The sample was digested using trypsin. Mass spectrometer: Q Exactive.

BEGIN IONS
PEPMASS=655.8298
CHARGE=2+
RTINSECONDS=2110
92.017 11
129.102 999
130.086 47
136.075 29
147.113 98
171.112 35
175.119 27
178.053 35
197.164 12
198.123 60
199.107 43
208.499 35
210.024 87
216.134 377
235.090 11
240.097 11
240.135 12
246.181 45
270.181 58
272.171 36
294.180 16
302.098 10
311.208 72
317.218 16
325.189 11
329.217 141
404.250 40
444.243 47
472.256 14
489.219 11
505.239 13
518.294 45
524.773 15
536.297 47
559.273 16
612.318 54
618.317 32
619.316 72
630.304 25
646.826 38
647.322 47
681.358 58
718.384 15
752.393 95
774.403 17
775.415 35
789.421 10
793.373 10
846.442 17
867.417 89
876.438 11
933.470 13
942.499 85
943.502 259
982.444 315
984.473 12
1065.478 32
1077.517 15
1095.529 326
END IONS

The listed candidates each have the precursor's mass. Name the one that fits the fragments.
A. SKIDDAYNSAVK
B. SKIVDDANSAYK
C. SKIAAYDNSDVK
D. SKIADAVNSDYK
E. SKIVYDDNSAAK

Answer: A
b and y ion matches: 18 for A, 6 for B, 8 for C, 6 for D and 6 for E.

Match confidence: high, 90%
Fragment ions: y1-H2O (129.10), y1-NH3 (130.09), immonium Y (136.08), y1 (147.11), AV internal (171.11), b2-H2O (198.12), b2-NH3 (199.11), b2 (216.13), y2 (246.18), DDA internal (302.10), b3-H2O (311.21), y3 (317.22), b3 (329.22), y4 (404.25), b4 (444.24), b9-NH3++ (489.22), y5 (518.29), b5 (559.27), y11++ (612.32), b6 (630.30), parent-H2O++ (646.83), parent-NH3++ (647.32), y6 (681.36), y7 (752.39), b7 (793.37), y8 (867.42), y9 (982.44), b10 (1065.48), y10-H2O (1077.52), y10 (1095.53)